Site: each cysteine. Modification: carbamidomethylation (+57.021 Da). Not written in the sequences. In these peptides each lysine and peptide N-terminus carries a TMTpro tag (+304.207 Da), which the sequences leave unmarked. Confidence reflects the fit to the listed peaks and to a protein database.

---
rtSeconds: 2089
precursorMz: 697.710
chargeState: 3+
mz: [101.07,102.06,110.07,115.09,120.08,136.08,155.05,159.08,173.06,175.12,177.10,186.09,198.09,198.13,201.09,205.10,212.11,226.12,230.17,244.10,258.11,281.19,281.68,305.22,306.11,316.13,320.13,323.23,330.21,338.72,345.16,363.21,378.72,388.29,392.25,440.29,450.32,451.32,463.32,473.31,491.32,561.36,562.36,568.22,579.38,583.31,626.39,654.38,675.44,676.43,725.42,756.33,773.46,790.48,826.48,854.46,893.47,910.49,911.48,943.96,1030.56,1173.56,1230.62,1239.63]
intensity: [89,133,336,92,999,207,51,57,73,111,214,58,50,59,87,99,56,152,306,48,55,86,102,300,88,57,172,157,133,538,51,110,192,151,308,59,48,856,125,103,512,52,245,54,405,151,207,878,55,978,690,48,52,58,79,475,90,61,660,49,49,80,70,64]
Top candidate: SVYAEGFDGANPQK (confidence 0.99)
Modified residues: only the fixed ones
Theoretical neutral mass: 2090.0930 Da
Intensity explained: 78%
Backbone bonds with an ion: 10 of 13
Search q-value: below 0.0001
Protein: Elongator complex protein 4 (Elp4, Q9ER73)
Position in protein: 232-245
Labelled peaks:
mz,ion
101.07,immonium Q
102.06,immonium E
120.08,immonium F
136.08,immonium Y
173.06,internal DG
177.10,internal GF-CO
186.09,internal AN
198.13,internal PQ-CO
201.09,internal AE
205.10,internal GF
212.11,internal NP
226.12,internal PQ
244.10,internal DGA
258.11,internal AEG
281.68,y2-NH3++
305.22,intact tag
320.13,internal GFD
330.21,y3-NH3++
338.72,y3++
392.25,b1+
451.32,y1+
463.32,a2+
473.31,b2-H2O+
491.32,b2+
562.36,y2-NH3+
579.38,y2+
626.39,a3+
654.38,b3+
676.43,y3+
725.42,b4+
773.46,y4-NH3+
790.48,y4+
854.46,b5+
893.47,b6-H2O+
911.48,b6+

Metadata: Taxonomy: Mus musculus. The proteins underwent trypsin digestion. The data come from Orbitrap Fusion Lumos.